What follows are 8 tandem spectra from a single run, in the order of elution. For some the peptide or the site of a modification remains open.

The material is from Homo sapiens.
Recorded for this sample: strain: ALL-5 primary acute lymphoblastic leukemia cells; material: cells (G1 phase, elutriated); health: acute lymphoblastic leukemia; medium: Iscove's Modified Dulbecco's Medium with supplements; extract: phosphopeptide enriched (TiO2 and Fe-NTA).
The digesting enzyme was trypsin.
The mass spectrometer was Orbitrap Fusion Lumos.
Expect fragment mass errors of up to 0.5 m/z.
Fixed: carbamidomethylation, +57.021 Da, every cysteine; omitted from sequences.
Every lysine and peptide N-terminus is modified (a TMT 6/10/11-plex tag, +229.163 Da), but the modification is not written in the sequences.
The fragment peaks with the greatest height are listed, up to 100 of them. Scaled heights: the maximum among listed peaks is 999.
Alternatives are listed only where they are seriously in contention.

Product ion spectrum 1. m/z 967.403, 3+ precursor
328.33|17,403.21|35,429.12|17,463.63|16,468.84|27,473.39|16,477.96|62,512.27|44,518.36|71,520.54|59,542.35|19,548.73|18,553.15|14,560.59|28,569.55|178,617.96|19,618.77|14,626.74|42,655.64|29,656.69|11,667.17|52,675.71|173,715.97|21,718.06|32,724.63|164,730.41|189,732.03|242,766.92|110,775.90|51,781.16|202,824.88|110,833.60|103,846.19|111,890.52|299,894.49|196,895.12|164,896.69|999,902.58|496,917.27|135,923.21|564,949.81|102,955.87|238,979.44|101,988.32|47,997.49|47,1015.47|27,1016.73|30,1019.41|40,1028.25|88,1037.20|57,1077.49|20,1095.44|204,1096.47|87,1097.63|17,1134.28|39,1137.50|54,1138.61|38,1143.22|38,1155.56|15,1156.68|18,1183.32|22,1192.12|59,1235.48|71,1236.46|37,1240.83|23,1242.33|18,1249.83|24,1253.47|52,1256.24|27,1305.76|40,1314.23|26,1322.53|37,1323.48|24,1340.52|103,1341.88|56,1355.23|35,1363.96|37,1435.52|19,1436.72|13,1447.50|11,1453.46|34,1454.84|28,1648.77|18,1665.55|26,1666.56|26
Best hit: S(+79.97)GEEGDAEQPREGETPLEMDADGAT (confidence 45%); else SGEEGDAEQPREGET(+79.97)PLEMDADGAT (confidence 20%); else something unlisted (confidence 35%)
Same sequence; the site is what is uncertain.
Interpreted peaks for the leading candidate:
1095.44,y21++
997.49,b17-H3PO4++
1019.41,y10
1435.52,y14
1436.72,y14 13C

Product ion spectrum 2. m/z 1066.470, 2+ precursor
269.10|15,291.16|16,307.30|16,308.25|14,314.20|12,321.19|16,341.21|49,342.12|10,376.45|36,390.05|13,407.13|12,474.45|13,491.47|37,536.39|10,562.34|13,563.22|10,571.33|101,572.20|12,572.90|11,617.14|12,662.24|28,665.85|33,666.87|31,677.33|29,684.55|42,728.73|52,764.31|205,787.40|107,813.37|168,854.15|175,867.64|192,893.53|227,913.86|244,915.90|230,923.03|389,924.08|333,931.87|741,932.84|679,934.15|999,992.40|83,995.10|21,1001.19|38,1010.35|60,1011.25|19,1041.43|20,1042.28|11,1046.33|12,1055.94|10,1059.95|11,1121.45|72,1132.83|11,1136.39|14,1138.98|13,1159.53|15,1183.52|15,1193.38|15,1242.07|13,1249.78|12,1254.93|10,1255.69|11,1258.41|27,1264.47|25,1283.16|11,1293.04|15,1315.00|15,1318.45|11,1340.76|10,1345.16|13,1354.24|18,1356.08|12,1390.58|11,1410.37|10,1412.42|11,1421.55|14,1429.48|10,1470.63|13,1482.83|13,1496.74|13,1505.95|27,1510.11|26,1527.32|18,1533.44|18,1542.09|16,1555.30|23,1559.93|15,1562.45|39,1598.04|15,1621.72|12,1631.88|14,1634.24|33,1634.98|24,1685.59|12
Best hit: DCGAT(+79.97)WVVLGHS(+79.97)ERR (confidence 30%); else something unlisted (confidence 70%)
Interpreted peaks:
934.15,y7
764.31,y5

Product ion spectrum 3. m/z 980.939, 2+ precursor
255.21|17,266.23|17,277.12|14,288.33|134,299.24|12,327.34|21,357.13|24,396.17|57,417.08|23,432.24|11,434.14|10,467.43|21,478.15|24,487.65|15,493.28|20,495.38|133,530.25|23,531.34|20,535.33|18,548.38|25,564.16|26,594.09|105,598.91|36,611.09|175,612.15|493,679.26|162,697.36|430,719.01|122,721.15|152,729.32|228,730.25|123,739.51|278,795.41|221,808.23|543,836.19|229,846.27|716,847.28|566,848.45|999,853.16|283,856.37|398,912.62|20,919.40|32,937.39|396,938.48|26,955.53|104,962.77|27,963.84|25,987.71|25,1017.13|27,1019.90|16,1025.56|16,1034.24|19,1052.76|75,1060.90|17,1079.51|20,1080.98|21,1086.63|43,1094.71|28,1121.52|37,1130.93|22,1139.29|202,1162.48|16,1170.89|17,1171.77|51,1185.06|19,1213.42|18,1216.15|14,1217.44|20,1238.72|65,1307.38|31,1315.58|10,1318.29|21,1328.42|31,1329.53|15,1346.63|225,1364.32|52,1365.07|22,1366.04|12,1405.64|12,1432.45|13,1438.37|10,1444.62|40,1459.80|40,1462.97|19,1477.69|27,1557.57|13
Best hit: not identified

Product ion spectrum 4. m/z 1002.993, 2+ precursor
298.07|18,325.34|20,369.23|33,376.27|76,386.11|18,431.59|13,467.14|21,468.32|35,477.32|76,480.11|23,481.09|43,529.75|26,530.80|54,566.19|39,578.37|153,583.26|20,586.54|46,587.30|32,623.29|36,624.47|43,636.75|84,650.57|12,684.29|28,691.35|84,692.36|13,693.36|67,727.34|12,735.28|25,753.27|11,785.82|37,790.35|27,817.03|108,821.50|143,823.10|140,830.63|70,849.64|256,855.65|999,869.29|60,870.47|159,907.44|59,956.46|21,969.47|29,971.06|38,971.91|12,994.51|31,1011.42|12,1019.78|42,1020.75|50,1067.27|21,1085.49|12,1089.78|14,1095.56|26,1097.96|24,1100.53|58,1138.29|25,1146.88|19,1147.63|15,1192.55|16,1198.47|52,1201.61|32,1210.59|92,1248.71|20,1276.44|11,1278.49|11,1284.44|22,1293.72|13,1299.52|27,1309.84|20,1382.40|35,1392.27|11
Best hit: none found

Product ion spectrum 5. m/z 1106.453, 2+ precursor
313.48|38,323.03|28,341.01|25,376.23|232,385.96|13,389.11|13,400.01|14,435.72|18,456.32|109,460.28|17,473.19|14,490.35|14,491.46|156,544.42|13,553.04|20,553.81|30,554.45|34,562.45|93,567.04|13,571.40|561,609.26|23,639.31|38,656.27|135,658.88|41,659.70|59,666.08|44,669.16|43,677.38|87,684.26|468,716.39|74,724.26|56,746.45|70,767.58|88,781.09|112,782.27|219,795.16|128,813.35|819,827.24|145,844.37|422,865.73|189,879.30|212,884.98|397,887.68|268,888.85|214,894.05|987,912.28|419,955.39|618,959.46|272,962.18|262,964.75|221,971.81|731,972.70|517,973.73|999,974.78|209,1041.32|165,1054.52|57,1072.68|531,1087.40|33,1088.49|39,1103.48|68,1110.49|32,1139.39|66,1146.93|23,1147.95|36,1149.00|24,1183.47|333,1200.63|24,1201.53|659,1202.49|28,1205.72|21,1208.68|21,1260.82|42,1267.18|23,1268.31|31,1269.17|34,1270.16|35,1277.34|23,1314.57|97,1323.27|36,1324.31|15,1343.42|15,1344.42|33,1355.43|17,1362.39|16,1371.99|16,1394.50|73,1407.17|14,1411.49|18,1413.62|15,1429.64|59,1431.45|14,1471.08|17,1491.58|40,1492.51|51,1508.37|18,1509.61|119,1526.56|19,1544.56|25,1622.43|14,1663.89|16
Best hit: no reliable match

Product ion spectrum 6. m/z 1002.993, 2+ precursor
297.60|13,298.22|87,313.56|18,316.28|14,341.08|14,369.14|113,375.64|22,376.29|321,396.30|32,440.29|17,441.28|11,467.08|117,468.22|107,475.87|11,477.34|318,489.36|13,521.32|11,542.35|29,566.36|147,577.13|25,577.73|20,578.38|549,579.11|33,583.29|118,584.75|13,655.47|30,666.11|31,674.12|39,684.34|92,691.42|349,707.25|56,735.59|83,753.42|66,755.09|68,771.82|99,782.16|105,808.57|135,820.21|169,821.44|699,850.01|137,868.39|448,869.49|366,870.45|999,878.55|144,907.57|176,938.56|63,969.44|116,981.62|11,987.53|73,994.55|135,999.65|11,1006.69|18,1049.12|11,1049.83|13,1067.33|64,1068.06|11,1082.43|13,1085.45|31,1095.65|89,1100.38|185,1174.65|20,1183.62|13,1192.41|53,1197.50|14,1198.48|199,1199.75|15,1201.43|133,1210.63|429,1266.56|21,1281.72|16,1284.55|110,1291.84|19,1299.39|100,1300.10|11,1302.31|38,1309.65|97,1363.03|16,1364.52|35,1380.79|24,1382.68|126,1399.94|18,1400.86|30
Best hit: not identified

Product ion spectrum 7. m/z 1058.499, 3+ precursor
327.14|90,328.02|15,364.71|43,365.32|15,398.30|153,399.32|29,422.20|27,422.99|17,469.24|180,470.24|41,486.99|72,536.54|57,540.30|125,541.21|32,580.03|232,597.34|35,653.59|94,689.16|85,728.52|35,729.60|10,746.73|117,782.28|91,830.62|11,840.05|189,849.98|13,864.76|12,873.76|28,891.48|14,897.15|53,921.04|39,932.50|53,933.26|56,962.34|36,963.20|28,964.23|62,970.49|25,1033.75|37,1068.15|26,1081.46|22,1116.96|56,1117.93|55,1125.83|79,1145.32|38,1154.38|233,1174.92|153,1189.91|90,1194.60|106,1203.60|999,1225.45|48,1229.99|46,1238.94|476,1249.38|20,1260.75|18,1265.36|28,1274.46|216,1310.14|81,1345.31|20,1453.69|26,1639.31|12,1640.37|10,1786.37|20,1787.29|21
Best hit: no peptide assigned

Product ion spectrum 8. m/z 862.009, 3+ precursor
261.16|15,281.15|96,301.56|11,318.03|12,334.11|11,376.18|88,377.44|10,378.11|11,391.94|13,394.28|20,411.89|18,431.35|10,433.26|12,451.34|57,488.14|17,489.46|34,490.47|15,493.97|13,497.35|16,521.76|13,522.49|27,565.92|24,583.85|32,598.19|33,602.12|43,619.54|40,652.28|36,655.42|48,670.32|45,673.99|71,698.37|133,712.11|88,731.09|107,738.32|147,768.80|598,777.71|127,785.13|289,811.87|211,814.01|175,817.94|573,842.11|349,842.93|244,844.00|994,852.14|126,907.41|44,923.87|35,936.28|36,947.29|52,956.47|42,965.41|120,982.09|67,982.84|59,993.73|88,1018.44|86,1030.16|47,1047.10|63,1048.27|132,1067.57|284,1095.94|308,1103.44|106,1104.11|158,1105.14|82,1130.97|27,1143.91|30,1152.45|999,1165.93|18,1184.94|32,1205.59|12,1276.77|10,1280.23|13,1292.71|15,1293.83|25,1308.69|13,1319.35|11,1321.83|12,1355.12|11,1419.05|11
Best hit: no reliable match